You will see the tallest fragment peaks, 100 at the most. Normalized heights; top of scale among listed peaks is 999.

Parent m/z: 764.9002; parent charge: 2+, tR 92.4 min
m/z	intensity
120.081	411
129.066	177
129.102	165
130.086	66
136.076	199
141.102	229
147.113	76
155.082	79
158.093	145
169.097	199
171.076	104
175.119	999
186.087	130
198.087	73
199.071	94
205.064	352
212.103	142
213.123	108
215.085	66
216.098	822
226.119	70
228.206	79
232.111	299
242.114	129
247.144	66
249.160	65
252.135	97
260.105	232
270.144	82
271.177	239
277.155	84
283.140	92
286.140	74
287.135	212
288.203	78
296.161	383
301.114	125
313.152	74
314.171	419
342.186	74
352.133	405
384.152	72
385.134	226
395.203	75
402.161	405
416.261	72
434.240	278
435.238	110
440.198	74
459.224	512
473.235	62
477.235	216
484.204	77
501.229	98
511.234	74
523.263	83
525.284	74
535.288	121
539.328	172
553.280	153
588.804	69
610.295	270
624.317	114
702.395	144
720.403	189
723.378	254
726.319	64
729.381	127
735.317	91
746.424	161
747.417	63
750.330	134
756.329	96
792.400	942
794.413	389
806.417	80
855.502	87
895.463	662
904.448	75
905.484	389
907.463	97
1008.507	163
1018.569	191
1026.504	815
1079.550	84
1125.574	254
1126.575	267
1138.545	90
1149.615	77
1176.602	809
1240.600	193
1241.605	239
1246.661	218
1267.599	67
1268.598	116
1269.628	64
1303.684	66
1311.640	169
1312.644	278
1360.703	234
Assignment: APGGPMLLPQTYGAR
Conf.: 99%
PTMs: none | Mass error: -0.6 ppm | Intensity explained: 24% | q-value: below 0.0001 | Observed mass: 1527.786 Da | Residues the ladder does not order: P9-A14
Identified fragments: Y immonium 136.076; a2 141.102; y1-NH3 158.093; b2 169.097; y1 175.119; int PGG 212.103; b3 226.119; b4 283.140; int PML 342.186; int PGGPM 440.198; b6 511.234; int PGGPML 553.280; b7 624.317; y14^2 729.381; y7 792.400; y8 905.484; y9 1018.569; y10 1149.615; y11 1246.661; y12 1303.684; y13 1360.703

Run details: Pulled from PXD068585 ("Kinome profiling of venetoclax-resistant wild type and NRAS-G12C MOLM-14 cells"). The biological source of the sample is Homo sapiens. Sample details: strain: MOLM-14; material: cells; genotype: NRAS G12C; extract: multiplexed kinase inhibitor bead enrichment. Proteins were subjected to digestion with trypsin. Fragmentation: HCD; instrument: Q Exactive HF.